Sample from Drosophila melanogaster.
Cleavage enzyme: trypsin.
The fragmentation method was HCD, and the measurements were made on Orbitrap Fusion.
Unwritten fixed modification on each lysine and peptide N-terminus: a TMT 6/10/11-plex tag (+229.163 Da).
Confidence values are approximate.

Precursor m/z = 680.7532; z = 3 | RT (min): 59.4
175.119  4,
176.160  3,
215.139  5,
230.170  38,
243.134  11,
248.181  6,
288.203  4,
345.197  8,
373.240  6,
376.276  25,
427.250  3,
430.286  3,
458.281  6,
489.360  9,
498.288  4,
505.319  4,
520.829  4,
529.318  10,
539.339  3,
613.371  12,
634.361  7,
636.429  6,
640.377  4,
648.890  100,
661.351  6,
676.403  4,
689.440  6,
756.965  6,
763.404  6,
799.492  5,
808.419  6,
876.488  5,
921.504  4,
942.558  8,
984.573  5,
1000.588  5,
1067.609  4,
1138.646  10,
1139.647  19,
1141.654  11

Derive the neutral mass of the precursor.
That works out to 2039.238 Da: (m/z − 1.00728) × 3.

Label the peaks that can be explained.
376.276 [y_1], 489.360 [y_2], 689.440 [y_4], 1000.588 [y_7], 345.197 [b_1], 458.281 [b_2], 529.318 [b_3], 520.829 [b_6^2+], 676.403 [b_9^2+], 430.286 [a_2], 230.170 [intact tag]

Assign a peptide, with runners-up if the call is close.
DLAPGKPVDAEIK
Chance of being right: 0.90
Competing matches: none found

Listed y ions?
y1, y2, y4 and y7.